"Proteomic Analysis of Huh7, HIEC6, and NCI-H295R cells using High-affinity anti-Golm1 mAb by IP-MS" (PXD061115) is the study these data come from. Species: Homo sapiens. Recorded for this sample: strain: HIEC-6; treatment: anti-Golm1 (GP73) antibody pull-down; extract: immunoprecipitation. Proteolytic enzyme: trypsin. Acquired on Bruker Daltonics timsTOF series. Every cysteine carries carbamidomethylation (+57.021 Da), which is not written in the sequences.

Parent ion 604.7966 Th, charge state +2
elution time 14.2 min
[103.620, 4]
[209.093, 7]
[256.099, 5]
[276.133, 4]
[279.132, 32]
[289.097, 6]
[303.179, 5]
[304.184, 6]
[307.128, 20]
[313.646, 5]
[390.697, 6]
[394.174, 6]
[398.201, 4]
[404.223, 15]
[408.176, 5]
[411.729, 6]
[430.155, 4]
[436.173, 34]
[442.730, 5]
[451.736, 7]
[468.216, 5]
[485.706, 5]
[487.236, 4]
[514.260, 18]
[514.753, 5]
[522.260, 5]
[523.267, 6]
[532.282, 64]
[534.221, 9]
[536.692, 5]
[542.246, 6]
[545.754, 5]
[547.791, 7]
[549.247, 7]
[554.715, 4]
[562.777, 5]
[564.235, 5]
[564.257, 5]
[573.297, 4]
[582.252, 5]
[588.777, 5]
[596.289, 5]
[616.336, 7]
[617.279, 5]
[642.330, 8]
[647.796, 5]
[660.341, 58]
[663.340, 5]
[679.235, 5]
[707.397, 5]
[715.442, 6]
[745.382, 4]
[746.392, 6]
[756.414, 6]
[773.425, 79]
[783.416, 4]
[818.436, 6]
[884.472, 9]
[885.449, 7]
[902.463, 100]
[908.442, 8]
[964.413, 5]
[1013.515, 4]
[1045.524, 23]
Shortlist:
1. YE[Methyl]ELQQTAGR: probable, 90%
Modified residues: methylation on E2
Chemical formula: C51H81N15O19
Calculated monoisotopic mass: 1207.5833 Da
Precursor mass error: -3.9 ppm
Cleavages seen: 7 of 9
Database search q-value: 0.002
Fragment assignments:
[103.620, 4] (?)
[209.093, 7] (?)
[256.099, 5] (?)
[276.133, 4] (?)
[279.132, 32] (a2)
[289.097, 6] (?)
[303.179, 5] (y3)
[304.184, 6] (?)
[307.128, 20] (b2)
[313.646, 5] (?)
[390.697, 6] (?)
[394.174, 6] (?)
[398.201, 4] (?)
[404.223, 15] (y4)
[408.176, 5] (a3)
[411.729, 6] (?)
[430.155, 4] (?)
[436.173, 34] (b3)
[442.730, 5] (y8-H2O^2+)
[451.736, 7] (y8^2+)
[468.216, 5] (?)
[485.706, 5] (?)
[487.236, 4] (?)
[514.260, 18] (y9-H2O^2+)
[514.753, 5] (y9-NH3^2+)
[522.260, 5] (?)
[523.267, 6] (y9^2+)
[532.282, 64] (y5)
[534.221, 9] (?)
[536.692, 5] (?)
[542.246, 6] (?)
[545.754, 5] (?)
[547.791, 7] (?)
[549.247, 7] (b4)
[554.715, 4] (?)
[562.777, 5] (?)
[564.235, 5] (?)
[564.257, 5] (?)
[573.297, 4] (?)
[582.252, 5] (?)
[588.777, 5] (?)
[596.289, 5] (parent-NH3^2+)
[616.336, 7] (?)
[617.279, 5] (?)
[642.330, 8] (y6-H2O)
[647.796, 5] (?)
[660.341, 58] (y6)
[663.340, 5] (?)
[679.235, 5] (?)
[707.397, 5] (?)
[715.442, 6] (?)
[745.382, 4] (?)
[746.392, 6] (?)
[756.414, 6] (?)
[773.425, 79] (y7)
[783.416, 4] (?)
[818.436, 6] (?)
[884.472, 9] (?)
[885.449, 7] (y8-NH3)
[902.463, 100] (y8)
[908.442, 8] (?)
[964.413, 5] (?)
[1013.515, 4] (?)
[1045.524, 23] (y9)